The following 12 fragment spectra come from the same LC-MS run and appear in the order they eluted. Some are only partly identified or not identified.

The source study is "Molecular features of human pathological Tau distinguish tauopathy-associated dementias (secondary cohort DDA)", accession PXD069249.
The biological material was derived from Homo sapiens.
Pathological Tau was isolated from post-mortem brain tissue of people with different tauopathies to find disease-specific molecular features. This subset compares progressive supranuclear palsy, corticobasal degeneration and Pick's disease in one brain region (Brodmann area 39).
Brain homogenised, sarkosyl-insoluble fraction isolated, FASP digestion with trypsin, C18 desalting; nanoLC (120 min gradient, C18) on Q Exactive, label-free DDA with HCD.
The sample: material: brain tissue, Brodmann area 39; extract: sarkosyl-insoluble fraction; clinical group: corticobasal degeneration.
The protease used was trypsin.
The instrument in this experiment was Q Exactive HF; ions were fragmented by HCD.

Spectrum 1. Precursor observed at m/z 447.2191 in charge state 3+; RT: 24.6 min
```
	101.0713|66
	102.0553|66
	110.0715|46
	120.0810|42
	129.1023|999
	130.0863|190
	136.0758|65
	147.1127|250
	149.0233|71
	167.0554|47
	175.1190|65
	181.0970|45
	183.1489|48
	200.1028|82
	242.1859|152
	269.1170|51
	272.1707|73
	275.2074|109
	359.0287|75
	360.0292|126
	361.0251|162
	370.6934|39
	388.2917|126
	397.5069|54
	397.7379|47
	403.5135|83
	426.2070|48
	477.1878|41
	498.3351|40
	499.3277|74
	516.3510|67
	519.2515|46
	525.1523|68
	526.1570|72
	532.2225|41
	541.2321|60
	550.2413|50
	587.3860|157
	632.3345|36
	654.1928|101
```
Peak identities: 147.1127 -> y1 +K, 275.2074 -> y2 +K, 388.2917 -> y3 +L, 516.3510 -> y4 +Q, 587.3860 -> y5 +A, 242.1859 -> b2 +LK, 525.1523 -> b4 +DD(+52.91), 654.1928 -> b5 +E, 129.1023 -> y1-18, 130.0863 -> y1-17, 499.3277 -> y4-17, 101.0713 -> Q immonium, 102.0553 -> E immonium
Leading candidate: LKDDEVAQLKK with an iron(III) ion in place of three protons (+52.911 Da) (unlocalised) - 90%

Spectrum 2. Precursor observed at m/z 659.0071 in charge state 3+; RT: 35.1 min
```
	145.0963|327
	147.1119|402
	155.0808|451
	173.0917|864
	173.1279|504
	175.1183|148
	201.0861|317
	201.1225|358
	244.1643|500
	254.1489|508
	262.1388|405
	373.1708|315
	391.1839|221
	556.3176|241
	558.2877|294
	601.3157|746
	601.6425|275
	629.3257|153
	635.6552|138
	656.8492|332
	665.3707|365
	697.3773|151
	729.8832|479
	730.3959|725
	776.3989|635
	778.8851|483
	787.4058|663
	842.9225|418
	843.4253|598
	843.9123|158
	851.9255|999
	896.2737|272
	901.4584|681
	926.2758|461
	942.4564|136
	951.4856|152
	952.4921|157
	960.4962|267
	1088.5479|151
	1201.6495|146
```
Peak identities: 175.1183 -> y1 +R, 951.4856 -> y7, 851.9255 -> y13^2+, 901.4584 -> y14^2+ +V, 173.0917 -> b2 +TA, 843.4253 -> b14^2+, 842.9225 -> y13-18^2+, 155.0808 -> b2-18, 254.1489 -> b3-18, 145.0963 -> a2, 244.1643 -> a3, 952.4921 -> y7 M+1
Leading candidate: TAVMKELYSFLHHQNR with an M+1 precursor - 30%; else ASQGGVISITISSDWAEPR with an M+1 precursor - 20%
The evidence is split between these peptides.

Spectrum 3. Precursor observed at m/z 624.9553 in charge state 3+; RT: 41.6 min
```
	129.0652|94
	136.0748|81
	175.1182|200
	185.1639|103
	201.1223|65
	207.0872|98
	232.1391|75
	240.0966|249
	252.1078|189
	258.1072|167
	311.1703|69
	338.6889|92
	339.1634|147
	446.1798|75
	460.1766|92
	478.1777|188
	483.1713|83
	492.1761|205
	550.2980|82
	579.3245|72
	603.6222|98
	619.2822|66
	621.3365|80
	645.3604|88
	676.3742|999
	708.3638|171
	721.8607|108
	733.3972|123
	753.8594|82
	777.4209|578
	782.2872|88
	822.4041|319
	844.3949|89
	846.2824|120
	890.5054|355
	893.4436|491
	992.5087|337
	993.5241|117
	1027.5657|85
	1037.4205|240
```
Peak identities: 175.1182 -> y1 +R, 579.3245 -> y5, 676.3742 -> y6 +P, 338.6889 -> y6^2+, 777.4209 -> y7 +T, 890.5054 -> y8 +L, 1027.5657 -> y9 +H, 753.8594 -> y13^2+, 252.1078 -> b2 +HN, 846.2824 -> b7, 492.1761 -> b8^2+ +H, 721.8607 -> y13-64^2+, 782.2872 -> b7-64, 483.1713 -> b8-18^2+, 603.6222 -> parent-64^3+, 136.0748 -> Y immonium
Leading candidate: HNN(+0.98)C(+71.04)M(+15.99)ASHLTPAVYAR - 95%
Bonds covered: 8 of 15
Order taken from the database: H1-N2, C4-S7, A12-A15

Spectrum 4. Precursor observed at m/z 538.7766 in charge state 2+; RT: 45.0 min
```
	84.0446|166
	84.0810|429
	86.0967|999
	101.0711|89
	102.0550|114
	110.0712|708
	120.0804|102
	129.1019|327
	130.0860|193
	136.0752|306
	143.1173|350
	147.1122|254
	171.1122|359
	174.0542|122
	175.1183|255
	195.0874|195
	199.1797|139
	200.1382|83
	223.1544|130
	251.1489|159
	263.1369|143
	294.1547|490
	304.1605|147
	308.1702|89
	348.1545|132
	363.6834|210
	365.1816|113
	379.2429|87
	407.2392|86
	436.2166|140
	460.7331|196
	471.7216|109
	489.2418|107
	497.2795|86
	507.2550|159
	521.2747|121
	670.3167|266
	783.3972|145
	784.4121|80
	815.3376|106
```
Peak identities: 147.1122 -> y1 +K, 365.1816 -> y2 +W(+31.99), 436.2166 -> y3 +A, 507.2550 -> y4 +A, 670.3167 -> y5 +Y, 783.3972 -> y6 +L, 460.7331 -> y7^2+ +H, 489.2418 -> y8^2+ +G, 294.1547 -> b3 +VGH, 407.2392 -> b4 +L, 130.0860 -> y1-17, 348.1545 -> y2-17, 129.1019 -> a2, 379.2429 -> a4, 195.0874 -> internal-GH, 223.1544 -> internal-HL-28, 251.1489 -> internal-HL, 308.1702 -> internal-GHL, 84.0810 -> K-17 immonium, 86.0967 -> L/I immonium, 110.0712 -> H immonium, 136.0752 -> Y immonium
Leading candidate: VGHLYAAW(+31.99)K - 90%
Bonds covered: 8 of 8
Order taken from the database: none

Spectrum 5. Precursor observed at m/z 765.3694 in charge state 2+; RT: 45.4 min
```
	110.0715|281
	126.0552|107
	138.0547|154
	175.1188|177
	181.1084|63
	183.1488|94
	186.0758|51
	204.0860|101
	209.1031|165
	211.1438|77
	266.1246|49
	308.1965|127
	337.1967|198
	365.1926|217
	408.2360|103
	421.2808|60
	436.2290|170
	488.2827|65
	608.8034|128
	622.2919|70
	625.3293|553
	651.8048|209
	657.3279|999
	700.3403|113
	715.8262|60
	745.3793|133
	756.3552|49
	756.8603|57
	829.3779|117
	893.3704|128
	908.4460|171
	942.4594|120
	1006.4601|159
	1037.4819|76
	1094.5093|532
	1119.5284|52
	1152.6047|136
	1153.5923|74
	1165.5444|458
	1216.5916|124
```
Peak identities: none
Leading candidate: no reliable match

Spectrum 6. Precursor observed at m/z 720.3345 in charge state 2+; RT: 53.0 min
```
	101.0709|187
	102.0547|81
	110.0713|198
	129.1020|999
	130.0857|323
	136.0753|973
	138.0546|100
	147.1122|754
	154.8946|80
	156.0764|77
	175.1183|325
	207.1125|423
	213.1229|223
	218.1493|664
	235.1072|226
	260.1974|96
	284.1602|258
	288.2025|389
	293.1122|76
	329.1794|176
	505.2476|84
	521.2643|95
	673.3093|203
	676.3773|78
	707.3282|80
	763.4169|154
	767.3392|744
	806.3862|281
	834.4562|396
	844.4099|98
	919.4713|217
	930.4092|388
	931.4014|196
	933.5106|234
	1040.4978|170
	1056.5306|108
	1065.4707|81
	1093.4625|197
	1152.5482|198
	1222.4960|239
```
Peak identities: 147.1122 -> y1 +K, 218.1493 -> y2 +A, 673.3093 -> y5 +YYE, 505.2476 -> b4, 767.3392 -> b6 +FN(+0.98), 930.4092 -> b7 +Y, 1093.4625 -> b8 +Y, 1222.4960 -> b9 +E, 129.1020 -> y1-18, 130.0857 -> y1-17, 329.1794 -> y3-18, 1065.4707 -> a8, 293.1122 -> internal-YE, 101.0709 -> Q immonium, 102.0547 -> E immonium, 136.0753 -> Y immonium
Leading candidate: GRYQFN(+0.98)YYEAK - 98%
Bonds covered: 6 of 10
Order taken from the database: G1-Q4, F5-N6

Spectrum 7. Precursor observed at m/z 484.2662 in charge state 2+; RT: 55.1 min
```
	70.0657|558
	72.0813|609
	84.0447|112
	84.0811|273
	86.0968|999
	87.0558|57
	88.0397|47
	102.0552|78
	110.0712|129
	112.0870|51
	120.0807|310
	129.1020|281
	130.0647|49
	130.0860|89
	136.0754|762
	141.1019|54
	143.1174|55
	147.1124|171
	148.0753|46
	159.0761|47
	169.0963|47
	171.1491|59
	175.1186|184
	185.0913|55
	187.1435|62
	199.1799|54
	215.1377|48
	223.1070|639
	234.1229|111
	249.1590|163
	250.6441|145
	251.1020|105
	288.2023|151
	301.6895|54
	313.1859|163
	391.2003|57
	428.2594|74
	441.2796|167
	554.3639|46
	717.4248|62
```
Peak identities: 147.1124 -> y1 +K, 313.1859 -> y3 +PS(-18.01), 441.2796 -> y4 +K, 554.3639 -> y5 +L, 717.4248 -> y6 +Y, 251.1020 -> b2 +SY, 129.1020 -> y1-18, 130.0860 -> y1-17, 223.1070 -> a2, 70.0657 -> P immonium, 84.0811 -> K-17 immonium, 86.0968 -> L/I immonium, 136.0754 -> Y immonium
Leading candidate: SYYLKPS(-18.01)K - 75%

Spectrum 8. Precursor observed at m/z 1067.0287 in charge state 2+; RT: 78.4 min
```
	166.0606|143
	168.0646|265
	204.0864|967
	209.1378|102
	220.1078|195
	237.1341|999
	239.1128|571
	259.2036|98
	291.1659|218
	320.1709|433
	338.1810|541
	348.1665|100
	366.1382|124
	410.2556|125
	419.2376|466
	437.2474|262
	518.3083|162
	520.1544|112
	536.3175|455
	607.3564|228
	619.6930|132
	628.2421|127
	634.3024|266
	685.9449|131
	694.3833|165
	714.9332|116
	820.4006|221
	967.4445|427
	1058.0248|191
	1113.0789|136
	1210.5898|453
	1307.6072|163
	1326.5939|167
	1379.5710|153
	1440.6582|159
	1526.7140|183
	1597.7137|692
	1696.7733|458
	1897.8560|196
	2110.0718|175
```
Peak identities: 291.1659 -> y3 +GSK, 634.3024 -> y6 +EVD, 820.4006 -> y8 +SV, 1210.5898 -> y12, 1526.7140 -> y15 +SNN(+0.98), 1597.7137 -> y16 +A, 1696.7733 -> y17 +V, 237.1341 -> b2 +VH, 338.1810 -> b3 +T, 437.2474 -> b4 +V, 536.3175 -> b5 +V, 607.3564 -> b6 +A, 694.3833 -> b7 +S, 1307.6072 -> y13-18, 320.1709 -> b3-18, 419.2376 -> b4-18, 518.3083 -> b5-18, 209.1378 -> a2, 1058.0248 -> parent-18^2+, 239.1128 -> internal-HT
Leading candidate: VHTVVASNN(+0.98)GSVFSVEVDGSK - 90%; else VHTVVASN(+0.98)NGSVFSVEVDGSK - 10%
These differ only in where the modification sits.
Bonds covered: 10 of 20
Order taken from the database: V1-H2, N8-N9, G10-F13, S14-V15, E16-D18, G19-K21

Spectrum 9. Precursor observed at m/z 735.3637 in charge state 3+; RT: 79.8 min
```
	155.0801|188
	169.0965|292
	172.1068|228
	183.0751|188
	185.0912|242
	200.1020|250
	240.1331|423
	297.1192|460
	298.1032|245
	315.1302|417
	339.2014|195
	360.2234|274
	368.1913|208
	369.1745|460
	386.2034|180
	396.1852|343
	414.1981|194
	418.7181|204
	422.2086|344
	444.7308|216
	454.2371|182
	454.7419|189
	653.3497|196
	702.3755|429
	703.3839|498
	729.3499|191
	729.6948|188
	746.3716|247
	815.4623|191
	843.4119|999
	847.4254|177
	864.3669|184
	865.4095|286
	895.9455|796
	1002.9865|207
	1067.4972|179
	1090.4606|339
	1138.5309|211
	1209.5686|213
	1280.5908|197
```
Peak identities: none
Leading candidate: no reliable match

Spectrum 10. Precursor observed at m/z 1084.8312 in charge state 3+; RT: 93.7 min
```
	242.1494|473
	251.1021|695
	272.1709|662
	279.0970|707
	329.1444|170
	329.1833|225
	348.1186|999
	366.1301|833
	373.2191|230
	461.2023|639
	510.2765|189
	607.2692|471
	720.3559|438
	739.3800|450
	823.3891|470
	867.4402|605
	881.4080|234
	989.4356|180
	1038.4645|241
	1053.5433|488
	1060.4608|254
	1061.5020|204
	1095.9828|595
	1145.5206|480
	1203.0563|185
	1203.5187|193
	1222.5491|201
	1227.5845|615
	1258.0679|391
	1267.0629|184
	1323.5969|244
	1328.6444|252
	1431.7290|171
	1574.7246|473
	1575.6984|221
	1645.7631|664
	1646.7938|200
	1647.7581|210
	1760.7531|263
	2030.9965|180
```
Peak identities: 272.1709 -> y2 +PR, 373.2191 -> y3 +T, 510.2765 -> y4 +H, 739.3800 -> y6 +TQ, 867.4402 -> y7 +Q, 1053.5433 -> y9 +SV, 1227.5845 -> y10 +C(+71.04), 1328.6444 -> y11 +T, 1645.7631 -> y14 +GPY, 823.3891 -> y14^2+, 1038.4645 -> y18^2+, 1095.9828 -> y19^2+ +D, 1145.5206 -> y20^2+ +V, 1267.0629 -> y22^2+ +QN(+0.98), 1323.5969 -> y23^2+ +I, 279.0970 -> b2 +DY, 366.1301 -> b3 +S, 607.2692 -> b5 +LQ, 720.3559 -> b6 +I, 1258.0679 -> y22-18^2+, 348.1186 -> b3-18, 461.2023 -> b4-18, 251.1021 -> a2, 242.1494 -> internal-LQ, 329.1833 -> internal-SLQ
Leading candidate: DYSLQIQN(+0.98)VDVTDDGPYTC(+71.04)SVQTQHTPR - 90%; else DYSLQIQ(+0.98)NVDVTDDGPYTC(+71.04)SVQTQHTPR - 10%
These differ only in where the modification sits.
Bonds covered: 16 of 27
Order taken from the database: D1-Y2, L4-Q5, Q7-N8, V11-D14, G15-Y17, S20-V21, T23-Q24, P27-R28

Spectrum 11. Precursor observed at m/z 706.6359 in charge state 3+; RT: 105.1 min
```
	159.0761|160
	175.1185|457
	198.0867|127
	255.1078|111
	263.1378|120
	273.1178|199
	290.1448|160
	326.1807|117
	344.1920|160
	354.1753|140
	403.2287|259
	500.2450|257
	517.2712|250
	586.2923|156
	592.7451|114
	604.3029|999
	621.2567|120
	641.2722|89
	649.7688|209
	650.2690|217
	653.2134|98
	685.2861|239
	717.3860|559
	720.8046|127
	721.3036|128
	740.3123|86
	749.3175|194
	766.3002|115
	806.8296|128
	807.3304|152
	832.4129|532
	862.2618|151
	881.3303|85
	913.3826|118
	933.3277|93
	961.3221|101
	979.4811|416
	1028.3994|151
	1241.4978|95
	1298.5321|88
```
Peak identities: 175.1185 -> y1 +R, 290.1448 -> y2 +D, 650.2690 -> y4 +WC(+71.04), 721.3036 -> y5 +A, 1298.5321 -> b10, 649.7688 -> b10^2+, 273.1178 -> y2-17
Leading candidate: QGEQYM(+15.99)NTRC(+71.04)PAWC(+71.04)DR with an M+2 precursor - 70%

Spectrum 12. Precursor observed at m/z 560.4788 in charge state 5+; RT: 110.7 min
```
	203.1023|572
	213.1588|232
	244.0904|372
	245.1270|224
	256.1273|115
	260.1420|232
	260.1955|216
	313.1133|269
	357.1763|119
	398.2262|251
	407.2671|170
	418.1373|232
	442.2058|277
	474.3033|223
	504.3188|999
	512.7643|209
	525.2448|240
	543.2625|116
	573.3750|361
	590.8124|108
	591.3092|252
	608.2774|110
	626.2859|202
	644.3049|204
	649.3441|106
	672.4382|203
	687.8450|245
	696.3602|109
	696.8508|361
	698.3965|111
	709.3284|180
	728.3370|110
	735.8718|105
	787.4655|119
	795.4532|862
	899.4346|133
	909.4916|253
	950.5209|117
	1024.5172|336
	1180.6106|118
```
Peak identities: 260.1955 -> y2 +IK, 407.2671 -> y3 +F, 504.3188 -> y4 +P, 698.3965 -> y6 +GH, 795.4532 -> y7 +P, 398.2262 -> y7^2+, 909.4916 -> y8 +N, 1024.5172 -> y9 +D, 512.7643 -> y9^2+, 1180.6106 -> y11 +GV, 590.8124 -> y11^2+, 899.4346 -> y24^3+, 203.1023 -> b2 +TT, 644.3049 -> b6, 696.3602 -> y13-18^2+, 696.8508 -> y13-17^2+, 626.2859 -> b6-18, 244.0904 -> internal-DQ, 245.1270 -> internal-PF, 256.1273 -> internal-PTG, 357.1763 -> internal-LDQ, 418.1373 -> internal-DQC(+71.04), 442.2058 -> internal-PTGW, 649.3441 -> internal-PGHPFI, 591.3092 -> y11^2+ M+1
Leading candidate: TTPTGWTLDQC(+71.04)IQTGVDNPGHPFIK with an M+1 precursor - 90%
Bonds covered: 11 of 24
Order taken from the database: P3-W6, T7-T14, G15-V16, G20-H21, I24-K25